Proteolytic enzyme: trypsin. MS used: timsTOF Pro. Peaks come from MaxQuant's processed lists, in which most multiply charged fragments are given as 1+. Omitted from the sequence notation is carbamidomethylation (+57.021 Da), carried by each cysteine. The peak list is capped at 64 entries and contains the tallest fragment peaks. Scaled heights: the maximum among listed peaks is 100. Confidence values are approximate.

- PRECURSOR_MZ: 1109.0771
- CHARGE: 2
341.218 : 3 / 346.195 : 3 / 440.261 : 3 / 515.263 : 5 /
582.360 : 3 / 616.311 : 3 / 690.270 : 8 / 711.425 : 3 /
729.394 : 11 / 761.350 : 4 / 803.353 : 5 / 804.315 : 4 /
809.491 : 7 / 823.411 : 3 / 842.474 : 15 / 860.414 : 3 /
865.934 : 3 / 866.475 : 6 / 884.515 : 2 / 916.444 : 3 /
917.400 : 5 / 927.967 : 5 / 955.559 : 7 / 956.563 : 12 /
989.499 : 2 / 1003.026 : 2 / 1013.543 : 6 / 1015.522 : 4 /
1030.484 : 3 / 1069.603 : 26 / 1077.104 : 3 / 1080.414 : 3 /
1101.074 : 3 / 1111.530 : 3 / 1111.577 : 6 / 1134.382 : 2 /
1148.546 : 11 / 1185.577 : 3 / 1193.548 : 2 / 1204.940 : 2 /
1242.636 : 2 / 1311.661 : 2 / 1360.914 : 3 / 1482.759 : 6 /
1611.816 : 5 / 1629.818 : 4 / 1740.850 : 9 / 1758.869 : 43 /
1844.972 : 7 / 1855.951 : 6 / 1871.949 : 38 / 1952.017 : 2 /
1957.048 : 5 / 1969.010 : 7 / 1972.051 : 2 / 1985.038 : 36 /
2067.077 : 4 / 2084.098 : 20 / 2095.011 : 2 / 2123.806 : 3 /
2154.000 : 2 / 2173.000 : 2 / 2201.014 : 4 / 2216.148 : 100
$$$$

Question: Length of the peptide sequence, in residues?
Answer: A total of 19 residues.

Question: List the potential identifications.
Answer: THLYTLILNPDNSFEILVD
Posterior probability: 0.99
Runners-up: none

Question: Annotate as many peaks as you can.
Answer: internal ILN = 341.218, y3 = 346.195, b4 = 515.263, b5 = 616.311, internal PDNSFE = 690.270, b6 = 729.394, b7 = 842.474, b16-NH3++ = 927.967, b8 = 955.559, b9 = 1069.603, y10 = 1148.546, b13 = 1482.759, b14-H2O = 1611.816, b14 = 1629.818, b15-H2O = 1740.850, b15 = 1758.869, b16 = 1871.949, a17 = 1957.048, b17 = 1985.038, b18-NH3 = 2067.077, b18 = 2084.098

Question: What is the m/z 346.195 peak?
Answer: That's y3 at m/z 346.195, in other words the last 3 residues (LVD), charge 1+.